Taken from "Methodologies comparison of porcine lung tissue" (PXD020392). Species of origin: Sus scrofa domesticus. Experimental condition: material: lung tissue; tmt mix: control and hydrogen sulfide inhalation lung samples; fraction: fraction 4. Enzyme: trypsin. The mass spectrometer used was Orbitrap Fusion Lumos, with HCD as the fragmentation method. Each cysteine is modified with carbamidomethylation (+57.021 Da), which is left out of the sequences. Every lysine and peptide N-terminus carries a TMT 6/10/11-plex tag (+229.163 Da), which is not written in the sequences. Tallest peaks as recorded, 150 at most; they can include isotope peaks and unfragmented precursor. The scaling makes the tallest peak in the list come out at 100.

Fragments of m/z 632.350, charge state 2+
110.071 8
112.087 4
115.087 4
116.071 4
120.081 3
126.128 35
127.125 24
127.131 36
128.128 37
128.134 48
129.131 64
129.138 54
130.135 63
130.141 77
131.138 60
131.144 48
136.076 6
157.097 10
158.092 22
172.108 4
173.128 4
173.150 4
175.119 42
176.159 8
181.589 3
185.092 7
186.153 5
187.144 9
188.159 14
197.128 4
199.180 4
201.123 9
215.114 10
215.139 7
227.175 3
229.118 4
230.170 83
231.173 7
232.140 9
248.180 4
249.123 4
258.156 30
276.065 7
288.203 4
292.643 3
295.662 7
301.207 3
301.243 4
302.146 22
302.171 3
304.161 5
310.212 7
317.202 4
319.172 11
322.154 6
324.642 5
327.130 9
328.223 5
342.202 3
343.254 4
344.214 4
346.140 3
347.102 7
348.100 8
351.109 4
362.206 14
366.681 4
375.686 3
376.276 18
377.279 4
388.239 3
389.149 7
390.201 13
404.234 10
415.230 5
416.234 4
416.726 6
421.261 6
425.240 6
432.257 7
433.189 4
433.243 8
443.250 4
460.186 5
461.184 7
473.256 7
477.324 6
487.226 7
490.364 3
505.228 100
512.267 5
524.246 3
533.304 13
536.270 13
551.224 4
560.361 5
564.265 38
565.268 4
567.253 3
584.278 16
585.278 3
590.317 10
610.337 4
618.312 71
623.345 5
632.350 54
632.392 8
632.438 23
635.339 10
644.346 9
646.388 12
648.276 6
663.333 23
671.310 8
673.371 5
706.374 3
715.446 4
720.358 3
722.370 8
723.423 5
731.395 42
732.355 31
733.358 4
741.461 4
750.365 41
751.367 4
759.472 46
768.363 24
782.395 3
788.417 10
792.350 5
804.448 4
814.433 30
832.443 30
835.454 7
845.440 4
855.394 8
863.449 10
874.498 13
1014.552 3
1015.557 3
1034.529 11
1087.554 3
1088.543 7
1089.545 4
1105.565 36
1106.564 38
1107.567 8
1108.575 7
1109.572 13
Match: CDIITISGR (prob. 0.99)
PTMs: only the fixed ones; Molecular formula: C50[13C]4H95N14[15N]O17S; Matched intensity: 60%; Cleavages seen: 8 of 8; Protein match: Vigilin (HDLBP, A0A0B8S073); Protein positions: 948-956; Organism: Sus scrofa; Neutral mass: 1262.685 Da; Order not fixed by the main ion series: none
Fragment assignments: 175.119 y(1), 232.140 y(2), 319.172 y(3), 432.257 y(4), 533.304 y(5), 646.388 y(6), 759.472 y(7), 874.498 y(8), 390.201 b(1), 505.228 b(2), 618.312 b(3), 731.395 b(4), 832.443 b(5), 158.092 y(1)-NH3, 215.114 y(2)-NH3, 302.146 y(3)-NH3, 415.230 y(4)-NH3, 741.461 y(7)-H2O, 814.433 b(5)-H2O, 1014.552 b(7)-H2O, 362.206 a(1), 590.317 a(3), 804.448 a(5), 623.345 p-H2O++, 632.350 p++, 302.171 internal-TIS, 310.212 internal-IIT-H2O, 328.223 internal-IIT, 342.202 internal-DII, 443.250 internal-DIIT, 112.087 imm R-NH3, 230.170 tag ion, 126.128 tag reporter, 127.125 tag reporter, 127.131 tag reporter, 128.128 tag reporter, 128.134 tag reporter, 129.131 tag reporter, 129.138 tag reporter, 130.135 tag reporter, 130.141 tag reporter, 131.138 tag reporter, 131.144 tag reporter, 231.173 tag ion iso1, 1015.557 b(7)-H2O iso1